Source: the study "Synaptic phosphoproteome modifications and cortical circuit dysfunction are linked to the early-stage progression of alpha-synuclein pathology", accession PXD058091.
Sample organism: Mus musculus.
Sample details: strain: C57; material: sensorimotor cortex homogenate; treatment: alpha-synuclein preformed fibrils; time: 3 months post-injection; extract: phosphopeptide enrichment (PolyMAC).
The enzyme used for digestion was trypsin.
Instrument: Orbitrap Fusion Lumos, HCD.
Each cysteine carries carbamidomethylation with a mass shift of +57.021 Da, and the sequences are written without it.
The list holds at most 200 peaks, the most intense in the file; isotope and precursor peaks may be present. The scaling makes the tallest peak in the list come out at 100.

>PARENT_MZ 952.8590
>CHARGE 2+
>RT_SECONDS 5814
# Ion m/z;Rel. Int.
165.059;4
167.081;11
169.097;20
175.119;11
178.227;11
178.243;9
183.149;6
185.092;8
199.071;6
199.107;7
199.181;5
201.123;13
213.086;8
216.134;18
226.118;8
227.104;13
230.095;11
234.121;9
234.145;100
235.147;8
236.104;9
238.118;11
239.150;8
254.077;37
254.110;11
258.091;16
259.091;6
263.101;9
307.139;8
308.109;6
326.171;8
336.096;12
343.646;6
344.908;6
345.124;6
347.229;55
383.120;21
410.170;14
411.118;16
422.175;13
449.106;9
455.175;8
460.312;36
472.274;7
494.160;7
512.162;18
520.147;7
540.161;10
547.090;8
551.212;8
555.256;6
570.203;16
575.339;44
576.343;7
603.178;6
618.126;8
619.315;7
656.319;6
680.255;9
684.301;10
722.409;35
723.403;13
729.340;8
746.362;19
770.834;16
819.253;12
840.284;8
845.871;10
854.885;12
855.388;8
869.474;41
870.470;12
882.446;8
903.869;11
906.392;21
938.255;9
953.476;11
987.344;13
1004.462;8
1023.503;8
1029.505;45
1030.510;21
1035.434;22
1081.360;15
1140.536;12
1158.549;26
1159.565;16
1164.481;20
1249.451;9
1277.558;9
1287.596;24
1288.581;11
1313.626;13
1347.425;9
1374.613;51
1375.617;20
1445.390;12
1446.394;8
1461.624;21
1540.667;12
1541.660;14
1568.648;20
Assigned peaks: {"234.145": "y2", "347.229": "y3", "460.312": "y4", "575.339": "y5", "722.409": "y6", "869.474": "y7", "1029.505": "y8", "1158.549": "y9", "1287.596": "y10", "169.097": "b2", "336.096": "b3", "618.126": "b5", "1445.390": "b11", "216.134": "y2-H2O", "1140.536": "y9-H2O", "238.118": "b3-H3PO4", "520.147": "b5-H3PO4", "938.255": "b8-H3PO4", "1347.425": "b11-H3PO4", "903.869": "precursor-H3PO4²⁺", "410.170": "internal FFD", "455.175": "internal CFF", "570.203": "internal CFFD", "235.147": "y2 iso1", "576.343": "y5 iso1", "870.470": "y7 iso1", "1030.510": "y8 iso1", "1446.394": "b11 iso1"}
Call: APS[+79.9663]S[+79.9663]DEECFFDLLSK
Confidence: 0.99
Modified residues: phosphorylation on S3 and phosphorylation on S4
Chemical formula: C76H115N17O34P2S
Monoisotopic mass: 1903.6988 Da
Explained intensity: 42%
Bonds covered: 11 of 14
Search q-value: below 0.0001
Residues whose order the peaks leave open: A1-P2, S4-D5, S14-K15